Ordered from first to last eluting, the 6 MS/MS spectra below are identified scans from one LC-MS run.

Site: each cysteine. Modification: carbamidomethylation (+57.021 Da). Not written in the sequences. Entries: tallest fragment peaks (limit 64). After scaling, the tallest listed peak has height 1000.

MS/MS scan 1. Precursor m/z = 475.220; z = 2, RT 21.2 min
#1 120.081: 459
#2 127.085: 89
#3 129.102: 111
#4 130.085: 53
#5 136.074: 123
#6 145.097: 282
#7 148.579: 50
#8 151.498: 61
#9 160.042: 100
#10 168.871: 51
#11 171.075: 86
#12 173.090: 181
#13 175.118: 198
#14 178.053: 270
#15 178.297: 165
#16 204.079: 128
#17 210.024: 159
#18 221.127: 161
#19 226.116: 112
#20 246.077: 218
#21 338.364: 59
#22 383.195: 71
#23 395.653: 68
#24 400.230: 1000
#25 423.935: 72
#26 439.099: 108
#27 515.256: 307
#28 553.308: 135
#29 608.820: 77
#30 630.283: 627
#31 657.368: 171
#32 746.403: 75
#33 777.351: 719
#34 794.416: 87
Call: ATFDDPQR - very strong
Fragment matches:
#1 120.081: 459 [imm(F)]
#2 127.085: 89 [none]
#3 129.102: 111 [none]
#4 130.085: 53 [none]
#5 136.074: 123 [none]
#6 145.097: 282 [a2+]
#7 148.579: 50 [none]
#8 151.498: 61 [none]
#9 160.042: 100 [none]
#10 168.871: 51 [none]
#11 171.075: 86 [none]
#12 173.090: 181 [b2+]
#13 175.118: 198 [y1+]
#14 178.053: 270 [none]
#15 178.297: 165 [none]
#16 204.079: 128 [none]
#17 210.024: 159 [none]
#18 221.127: 161 [none]
#19 226.116: 112 [PQ internal]
#20 246.077: 218 [none]
#21 338.364: 59 [none]
#22 383.195: 71 [none]
#23 395.653: 68 [none]
#24 400.230: 1000 [y3+]
#25 423.935: 72 [none]
#26 439.099: 108 [none]
#27 515.256: 307 [y4+]
#28 553.308: 135 [none]
#29 608.820: 77 [none]
#30 630.283: 627 [y5+]
#31 657.368: 171 [none]
#32 746.403: 75 [none]
#33 777.351: 719 [y6+]
#34 794.416: 87 [none]

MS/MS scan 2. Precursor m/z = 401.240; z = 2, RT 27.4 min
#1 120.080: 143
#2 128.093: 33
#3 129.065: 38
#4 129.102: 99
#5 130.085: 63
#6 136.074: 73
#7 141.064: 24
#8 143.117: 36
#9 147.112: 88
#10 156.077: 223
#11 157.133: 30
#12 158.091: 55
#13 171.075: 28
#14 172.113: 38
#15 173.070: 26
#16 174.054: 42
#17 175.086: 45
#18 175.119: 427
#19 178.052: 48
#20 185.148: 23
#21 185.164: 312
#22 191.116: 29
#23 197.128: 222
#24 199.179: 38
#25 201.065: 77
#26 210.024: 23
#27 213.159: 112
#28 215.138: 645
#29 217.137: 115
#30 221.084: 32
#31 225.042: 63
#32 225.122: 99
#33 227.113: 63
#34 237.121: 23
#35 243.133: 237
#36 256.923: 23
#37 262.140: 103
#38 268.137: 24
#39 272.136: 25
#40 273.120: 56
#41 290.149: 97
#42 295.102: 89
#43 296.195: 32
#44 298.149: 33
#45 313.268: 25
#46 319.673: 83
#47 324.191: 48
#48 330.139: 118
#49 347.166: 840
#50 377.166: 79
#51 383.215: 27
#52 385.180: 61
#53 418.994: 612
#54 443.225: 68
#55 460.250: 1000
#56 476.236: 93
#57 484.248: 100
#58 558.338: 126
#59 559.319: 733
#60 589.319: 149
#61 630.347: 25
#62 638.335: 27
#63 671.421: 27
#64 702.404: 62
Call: VLIVDDK - strong
Fragment matches:
#1 120.080: 143 [none]
#2 128.093: 33 [none]
#3 129.065: 38 [none]
#4 129.102: 99 [y1-H2O+]
#5 130.085: 63 [y1-NH3+]
#6 136.074: 73 [none]
#7 141.064: 24 [none]
#8 143.117: 36 [none]
#9 147.112: 88 [y1+]
#10 156.077: 223 [none]
#11 157.133: 30 [none]
#12 158.091: 55 [none]
#13 171.075: 28 [none]
#14 172.113: 38 [none]
#15 173.070: 26 [none]
#16 174.054: 42 [none]
#17 175.086: 45 [none]
#18 175.119: 427 [none]
#19 178.052: 48 [none]
#20 185.148: 23 [none]
#21 185.164: 312 [a2+]
#22 191.116: 29 [none]
#23 197.128: 222 [none]
#24 199.179: 38 [none]
#25 201.065: 77 [none]
#26 210.024: 23 [none]
#27 213.159: 112 [b2+]
#28 215.138: 645 [none]
#29 217.137: 115 [none]
#30 221.084: 32 [none]
#31 225.042: 63 [none]
#32 225.122: 99 [none]
#33 227.113: 63 [none]
#34 237.121: 23 [none]
#35 243.133: 237 [none]
#36 256.923: 23 [none]
#37 262.140: 103 [y2+]
#38 268.137: 24 [none]
#39 272.136: 25 [none]
#40 273.120: 56 [none]
#41 290.149: 97 [none]
#42 295.102: 89 [none]
#43 296.195: 32 [none]
#44 298.149: 33 [none]
#45 313.268: 25 [none]
#46 319.673: 83 [none]
#47 324.191: 48 [none]
#48 330.139: 118 [none]
#49 347.166: 840 [none]
#50 377.166: 79 [y3+]
#51 383.215: 27 [none]
#52 385.180: 61 [none]
#53 418.994: 612 [none]
#54 443.225: 68 [none]
#55 460.250: 1000 [none]
#56 476.236: 93 [y4+]
#57 484.248: 100 [none]
#58 558.338: 126 [none]
#59 559.319: 733 [none]
#60 589.319: 149 [y5+]
#61 630.347: 25 [none]
#62 638.335: 27 [none]
#63 671.421: 27 [none]
#64 702.404: 62 [y6+]

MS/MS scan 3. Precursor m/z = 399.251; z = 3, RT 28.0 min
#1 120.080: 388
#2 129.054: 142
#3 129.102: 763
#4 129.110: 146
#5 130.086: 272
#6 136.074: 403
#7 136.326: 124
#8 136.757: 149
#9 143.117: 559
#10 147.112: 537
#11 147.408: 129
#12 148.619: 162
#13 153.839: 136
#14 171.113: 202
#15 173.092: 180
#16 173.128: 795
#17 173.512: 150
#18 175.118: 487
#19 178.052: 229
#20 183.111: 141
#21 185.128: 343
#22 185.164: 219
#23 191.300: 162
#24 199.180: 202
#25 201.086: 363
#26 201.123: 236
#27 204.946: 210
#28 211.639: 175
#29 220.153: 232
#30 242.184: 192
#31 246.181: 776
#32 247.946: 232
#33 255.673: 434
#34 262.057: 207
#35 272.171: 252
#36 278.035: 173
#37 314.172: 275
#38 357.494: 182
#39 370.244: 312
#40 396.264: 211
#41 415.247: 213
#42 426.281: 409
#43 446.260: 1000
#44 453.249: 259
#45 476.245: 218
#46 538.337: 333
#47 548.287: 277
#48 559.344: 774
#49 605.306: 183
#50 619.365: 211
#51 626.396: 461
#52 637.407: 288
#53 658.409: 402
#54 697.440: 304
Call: LKQPAVIAEVK - very strong
Fragment matches:
#1 120.080: 388 [none]
#2 129.054: 142 [none]
#3 129.102: 763 [y1-H2O+]
#4 129.110: 146 [none]
#5 130.086: 272 [y1-NH3+]
#6 136.074: 403 [none]
#7 136.326: 124 [none]
#8 136.757: 149 [none]
#9 143.117: 559 [none]
#10 147.112: 537 [y1+]
#11 147.408: 129 [none]
#12 148.619: 162 [none]
#13 153.839: 136 [none]
#14 171.113: 202 [none]
#15 173.092: 180 [none]
#16 173.128: 795 [none]
#17 173.512: 150 [none]
#18 175.118: 487 [none]
#19 178.052: 229 [none]
#20 183.111: 141 [none]
#21 185.128: 343 [none]
#22 185.164: 219 [none]
#23 191.300: 162 [none]
#24 199.180: 202 [none]
#25 201.086: 363 [none]
#26 201.123: 236 [none]
#27 204.946: 210 [none]
#28 211.639: 175 [none]
#29 220.153: 232 [none]
#30 242.184: 192 [b2+]
#31 246.181: 776 [y2+]
#32 247.946: 232 [none]
#33 255.673: 434 [none]
#34 262.057: 207 [none]
#35 272.171: 252 [none]
#36 278.035: 173 [none]
#37 314.172: 275 [IAE internal]
#38 357.494: 182 [none]
#39 370.244: 312 [b3+]
#40 396.264: 211 [none]
#41 415.247: 213 [none]
#42 426.281: 409 [none]
#43 446.260: 1000 [y4+]
#44 453.249: 259 [none]
#45 476.245: 218 [none]
#46 538.337: 333 [b5+]
#47 548.287: 277 [none]
#48 559.344: 774 [y5+]
#49 605.306: 183 [none]
#50 619.365: 211 [none]
#51 626.396: 461 [none]
#52 637.407: 288 [b6+]
#53 658.409: 402 [y6+]
#54 697.440: 304 [none]

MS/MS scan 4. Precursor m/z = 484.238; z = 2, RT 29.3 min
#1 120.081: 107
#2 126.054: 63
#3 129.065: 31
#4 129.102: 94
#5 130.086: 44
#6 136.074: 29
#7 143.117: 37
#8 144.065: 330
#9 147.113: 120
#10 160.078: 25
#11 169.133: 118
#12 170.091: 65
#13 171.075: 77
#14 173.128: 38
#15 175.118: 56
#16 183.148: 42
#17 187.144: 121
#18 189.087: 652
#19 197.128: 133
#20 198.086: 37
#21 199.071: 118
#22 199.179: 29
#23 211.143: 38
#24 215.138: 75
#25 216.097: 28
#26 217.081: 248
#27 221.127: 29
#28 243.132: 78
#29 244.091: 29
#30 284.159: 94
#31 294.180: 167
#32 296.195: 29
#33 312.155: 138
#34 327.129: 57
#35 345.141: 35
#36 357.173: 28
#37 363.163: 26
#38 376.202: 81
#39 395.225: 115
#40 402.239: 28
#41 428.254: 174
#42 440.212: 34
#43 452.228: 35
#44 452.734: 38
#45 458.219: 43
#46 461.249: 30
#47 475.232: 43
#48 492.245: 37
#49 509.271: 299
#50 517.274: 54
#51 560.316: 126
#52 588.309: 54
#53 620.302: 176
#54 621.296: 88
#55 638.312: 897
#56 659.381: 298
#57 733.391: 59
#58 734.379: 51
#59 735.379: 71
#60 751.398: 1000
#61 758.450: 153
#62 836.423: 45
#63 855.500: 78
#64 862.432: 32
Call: DTLENTFK - very strong
Fragment matches:
#1 120.081: 107 [imm(F)]
#2 126.054: 63 [none]
#3 129.065: 31 [none]
#4 129.102: 94 [y1-H2O+]
#5 130.086: 44 [y1-NH3+]
#6 136.074: 29 [none]
#7 143.117: 37 [none]
#8 144.065: 330 [none]
#9 147.113: 120 [y1+]
#10 160.078: 25 [none]
#11 169.133: 118 [none]
#12 170.091: 65 [none]
#13 171.075: 77 [none]
#14 173.128: 38 [none]
#15 175.118: 56 [none]
#16 183.148: 42 [none]
#17 187.144: 121 [TL-CO internal]
#18 189.087: 652 [a2+]
#19 197.128: 133 [TL-H2O internal]
#20 198.086: 37 [NT-H2O internal]
#21 199.071: 118 [b2-H2O+]
#22 199.179: 29 [none]
#23 211.143: 38 [none]
#24 215.138: 75 [TL internal]
#25 216.097: 28 [NT internal]
#26 217.081: 248 [b2+]
#27 221.127: 29 [none]
#28 243.132: 78 [LE internal]
#29 244.091: 29 [EN internal]
#30 284.159: 94 [none]
#31 294.180: 167 [y2+]
#32 296.195: 29 [none]
#33 312.155: 138 [b3-H2O+]
#34 327.129: 57 [ENT-H2O internal]
#35 345.141: 35 [ENT internal]
#36 357.173: 28 [LEN internal]
#37 363.163: 26 [NTF internal]
#38 376.202: 81 [y6++]
#39 395.225: 115 [y3+]
#40 402.239: 28 [none]
#41 428.254: 174 [none]
#42 440.212: 34 [none]
#43 452.228: 35 [none]
#44 452.734: 38 [none]
#45 458.219: 43 [none]
#46 461.249: 30 [none]
#47 475.232: 43 [precursor-H2O++]
#48 492.245: 37 [y4-NH3+]
#49 509.271: 299 [y4+]
#50 517.274: 54 [none]
#51 560.316: 126 [none]
#52 588.309: 54 [none]
#53 620.302: 176 [y5-H2O+]
#54 621.296: 88 [none]
#55 638.312: 897 [y5+]
#56 659.381: 298 [none]
#57 733.391: 59 [y6-H2O+]
#58 734.379: 51 [none]
#59 735.379: 71 [none]
#60 751.398: 1000 [y6+]
#61 758.450: 153 [none]
#62 836.423: 45 [none]
#63 855.500: 78 [none]
#64 862.432: 32 [none]

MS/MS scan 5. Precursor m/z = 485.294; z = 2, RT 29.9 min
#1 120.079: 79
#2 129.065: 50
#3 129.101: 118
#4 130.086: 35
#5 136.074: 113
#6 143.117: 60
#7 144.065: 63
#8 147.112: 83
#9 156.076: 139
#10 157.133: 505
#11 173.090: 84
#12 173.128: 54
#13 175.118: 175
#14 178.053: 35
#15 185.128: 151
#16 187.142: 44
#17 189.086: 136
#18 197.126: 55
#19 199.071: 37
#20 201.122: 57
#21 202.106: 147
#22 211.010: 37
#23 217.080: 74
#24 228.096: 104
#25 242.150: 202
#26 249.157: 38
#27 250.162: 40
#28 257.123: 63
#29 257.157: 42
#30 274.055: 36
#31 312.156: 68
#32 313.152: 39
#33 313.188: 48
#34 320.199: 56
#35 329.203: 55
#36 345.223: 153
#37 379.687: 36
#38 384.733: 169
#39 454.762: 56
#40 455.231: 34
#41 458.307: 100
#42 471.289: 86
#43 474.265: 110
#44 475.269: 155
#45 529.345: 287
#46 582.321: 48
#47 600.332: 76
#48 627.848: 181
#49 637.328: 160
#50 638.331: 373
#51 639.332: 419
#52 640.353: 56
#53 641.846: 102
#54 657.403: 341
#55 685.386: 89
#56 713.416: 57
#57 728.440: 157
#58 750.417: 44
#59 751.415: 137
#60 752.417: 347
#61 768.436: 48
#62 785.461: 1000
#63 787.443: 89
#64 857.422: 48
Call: ALGAQAIAVR - very strong
Fragment matches:
#1 120.079: 79 [none]
#2 129.065: 50 [GA internal]
#3 129.101: 118 [none]
#4 130.086: 35 [none]
#5 136.074: 113 [none]
#6 143.117: 60 [none]
#7 144.065: 63 [none]
#8 147.112: 83 [none]
#9 156.076: 139 [none]
#10 157.133: 505 [a2+]
#11 173.090: 84 [none]
#12 173.128: 54 [none]
#13 175.118: 175 [y1+]
#14 178.053: 35 [none]
#15 185.128: 151 [b2+]
#16 187.142: 44 [none]
#17 189.086: 136 [none]
#18 197.126: 55 [none]
#19 199.071: 37 [none]
#20 201.122: 57 [none]
#21 202.106: 147 [none]
#22 211.010: 37 [none]
#23 217.080: 74 [none]
#24 228.096: 104 [none]
#25 242.150: 202 [b3+]
#26 249.157: 38 [none]
#27 250.162: 40 [none]
#28 257.123: 63 [GAQ internal]
#29 257.157: 42 [y2-NH3+]
#30 274.055: 36 [none]
#31 312.156: 68 [none]
#32 313.152: 39 [none]
#33 313.188: 48 [b4+]
#34 320.199: 56 [none]
#35 329.203: 55 [y6++]
#36 345.223: 153 [y3+]
#37 379.687: 36 [none]
#38 384.733: 169 [none]
#39 454.762: 56 [none]
#40 455.231: 34 [none]
#41 458.307: 100 [y4+]
#42 471.289: 86 [none]
#43 474.265: 110 [none]
#44 475.269: 155 [none]
#45 529.345: 287 [y5+]
#46 582.321: 48 [none]
#47 600.332: 76 [none]
#48 627.848: 181 [none]
#49 637.328: 160 [none]
#50 638.331: 373 [none]
#51 639.332: 419 [none]
#52 640.353: 56 [none]
#53 641.846: 102 [none]
#54 657.403: 341 [y6+]
#55 685.386: 89 [none]
#56 713.416: 57 [none]
#57 728.440: 157 [y7+]
#58 750.417: 44 [none]
#59 751.415: 137 [none]
#60 752.417: 347 [none]
#61 768.436: 48 [y8-NH3+]
#62 785.461: 1000 [y8+]
#63 787.443: 89 [none]
#64 857.422: 48 [none]

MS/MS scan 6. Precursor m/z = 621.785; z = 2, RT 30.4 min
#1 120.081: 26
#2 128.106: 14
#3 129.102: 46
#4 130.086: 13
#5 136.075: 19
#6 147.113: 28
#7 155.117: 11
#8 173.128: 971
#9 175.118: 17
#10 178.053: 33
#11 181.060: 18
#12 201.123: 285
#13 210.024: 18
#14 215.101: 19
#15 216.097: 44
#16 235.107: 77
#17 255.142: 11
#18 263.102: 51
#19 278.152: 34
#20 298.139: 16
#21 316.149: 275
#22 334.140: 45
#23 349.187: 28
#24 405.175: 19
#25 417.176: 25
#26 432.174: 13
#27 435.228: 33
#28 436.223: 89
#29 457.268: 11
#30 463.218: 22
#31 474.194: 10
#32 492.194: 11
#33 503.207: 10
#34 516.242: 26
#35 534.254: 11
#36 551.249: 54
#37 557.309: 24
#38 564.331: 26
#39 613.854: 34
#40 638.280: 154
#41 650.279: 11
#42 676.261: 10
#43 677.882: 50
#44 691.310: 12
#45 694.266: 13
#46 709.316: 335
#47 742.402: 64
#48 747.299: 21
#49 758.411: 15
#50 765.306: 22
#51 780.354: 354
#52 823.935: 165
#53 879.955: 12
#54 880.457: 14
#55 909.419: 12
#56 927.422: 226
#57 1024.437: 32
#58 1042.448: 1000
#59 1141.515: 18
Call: TVDFAASDSAMK - very strong
Fragment matches:
#1 120.081: 26 [imm(F)]
#2 128.106: 14 [none]
#3 129.102: 46 [y1-H2O+]
#4 130.086: 13 [y1-NH3+]
#5 136.075: 19 [none]
#6 147.113: 28 [y1+]
#7 155.117: 11 [none]
#8 173.128: 971 [a2+]
#9 175.118: 17 [none]
#10 178.053: 33 [none]
#11 181.060: 18 [none]
#12 201.123: 285 [b2+]
#13 210.024: 18 [none]
#14 215.101: 19 [VD internal]
#15 216.097: 44 [none]
#16 235.107: 77 [DF-CO internal]
#17 255.142: 11 [none]
#18 263.102: 51 [DF internal]
#19 278.152: 34 [y2+]
#20 298.139: 16 [b3-H2O+]
#21 316.149: 275 [b3+]
#22 334.140: 45 [DFA internal]
#23 349.187: 28 [y3+]
#24 405.175: 19 [DFAA internal]
#25 417.176: 25 [none]
#26 432.174: 13 [none]
#27 435.228: 33 [none]
#28 436.223: 89 [y4+]
#29 457.268: 11 [none]
#30 463.218: 22 [b4+]
#31 474.194: 10 [none]
#32 492.194: 11 [none]
#33 503.207: 10 [none]
#34 516.242: 26 [b5-H2O+]
#35 534.254: 11 [b5+]
#36 551.249: 54 [y5+]
#37 557.309: 24 [none]
#38 564.331: 26 [none]
#39 613.854: 34 [none]
#40 638.280: 154 [y6+]
#41 650.279: 11 [none]
#42 676.261: 10 [none]
#43 677.882: 50 [none]
#44 691.310: 12 [y7-H2O+]
#45 694.266: 13 [none]
#46 709.316: 335 [y7+]
#47 742.402: 64 [none]
#48 747.299: 21 [none]
#49 758.411: 15 [none]
#50 765.306: 22 [none]
#51 780.354: 354 [y8+]
#52 823.935: 165 [none]
#53 879.955: 12 [none]
#54 880.457: 14 [none]
#55 909.419: 12 [y9-H2O+]
#56 927.422: 226 [y9+]
#57 1024.437: 32 [y10-H2O+]
#58 1042.448: 1000 [y10+]
#59 1141.515: 18 [y11+]

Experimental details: Proteins were cut into peptides with trypsin. Instrument: LTQ Orbitrap Elite (fragmentation by HCD).